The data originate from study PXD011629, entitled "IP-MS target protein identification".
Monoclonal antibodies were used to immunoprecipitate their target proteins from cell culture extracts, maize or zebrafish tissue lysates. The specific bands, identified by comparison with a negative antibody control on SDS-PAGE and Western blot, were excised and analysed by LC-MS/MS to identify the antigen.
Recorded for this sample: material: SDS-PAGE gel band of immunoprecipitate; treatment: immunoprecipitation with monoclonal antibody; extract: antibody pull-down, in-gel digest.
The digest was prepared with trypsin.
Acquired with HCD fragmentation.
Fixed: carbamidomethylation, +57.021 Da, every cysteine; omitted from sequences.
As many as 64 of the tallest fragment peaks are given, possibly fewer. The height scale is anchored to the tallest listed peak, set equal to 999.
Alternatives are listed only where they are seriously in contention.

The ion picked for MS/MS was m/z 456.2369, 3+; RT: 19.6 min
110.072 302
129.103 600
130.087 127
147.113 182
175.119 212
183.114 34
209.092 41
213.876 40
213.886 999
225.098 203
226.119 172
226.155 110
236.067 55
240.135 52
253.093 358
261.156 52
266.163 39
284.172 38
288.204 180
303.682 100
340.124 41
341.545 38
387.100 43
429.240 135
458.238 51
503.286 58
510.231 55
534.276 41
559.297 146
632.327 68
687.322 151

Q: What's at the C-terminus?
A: It is lysine (K).

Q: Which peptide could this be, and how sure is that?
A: DHKEPKEEINK, 0.99

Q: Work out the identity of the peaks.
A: 110.072 imm. H; 129.103 y1-H2O; 130.087 y1-NH3; 147.113 y1; 225.098 a2; 253.093 b2; 261.156 y2; 429.240 y7++; 503.286 y4; 510.231 b4; 632.327 y5

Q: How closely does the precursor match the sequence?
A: Compared with the calculated m/z (456.2369), the error amounts to 0.0 ppm.

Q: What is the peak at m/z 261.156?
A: The peak at m/z 261.156 comes from y2, that is, the last 2 residues (NK), charge 1+.